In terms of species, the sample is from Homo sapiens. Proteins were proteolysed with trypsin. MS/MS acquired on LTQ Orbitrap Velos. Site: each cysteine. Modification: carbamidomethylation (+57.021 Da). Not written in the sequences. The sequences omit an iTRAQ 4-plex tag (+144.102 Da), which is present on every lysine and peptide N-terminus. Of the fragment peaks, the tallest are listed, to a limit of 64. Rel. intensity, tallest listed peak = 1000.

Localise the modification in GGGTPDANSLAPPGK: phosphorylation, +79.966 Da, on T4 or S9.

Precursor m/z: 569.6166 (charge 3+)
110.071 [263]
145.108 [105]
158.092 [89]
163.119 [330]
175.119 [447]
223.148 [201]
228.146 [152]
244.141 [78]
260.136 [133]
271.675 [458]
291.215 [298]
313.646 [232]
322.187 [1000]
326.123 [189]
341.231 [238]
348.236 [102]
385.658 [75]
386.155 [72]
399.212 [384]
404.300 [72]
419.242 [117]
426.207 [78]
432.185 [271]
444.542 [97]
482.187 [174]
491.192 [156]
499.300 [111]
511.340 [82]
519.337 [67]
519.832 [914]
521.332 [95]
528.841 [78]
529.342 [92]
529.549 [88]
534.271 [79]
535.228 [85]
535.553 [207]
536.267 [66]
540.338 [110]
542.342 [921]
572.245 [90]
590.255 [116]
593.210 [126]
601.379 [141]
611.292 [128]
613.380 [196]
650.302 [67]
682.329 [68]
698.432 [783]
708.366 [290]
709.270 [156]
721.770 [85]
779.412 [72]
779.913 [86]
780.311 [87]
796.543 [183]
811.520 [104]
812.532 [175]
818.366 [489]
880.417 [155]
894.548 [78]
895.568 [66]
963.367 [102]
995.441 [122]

Compatible with b6+ at 709.270 and b7+ at 780.311: T4. Not compatible: S9. GGGT(ph)PDANSLAPPGK, with T4 as the site.

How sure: very high, 99%
Explained peaks: 145.108 intact tag | 223.148 y3++ | 271.675 y4++ | 291.215 y1+ | 348.236 y2+ | 399.212 b4-H3PO4+ | 542.342 y4+ | 611.292 b6-H3PO4+ | 613.380 y5+ | 682.329 b7-H3PO4+ | 709.270 b6+ | 780.311 b7+ | 963.367 b9-H2O+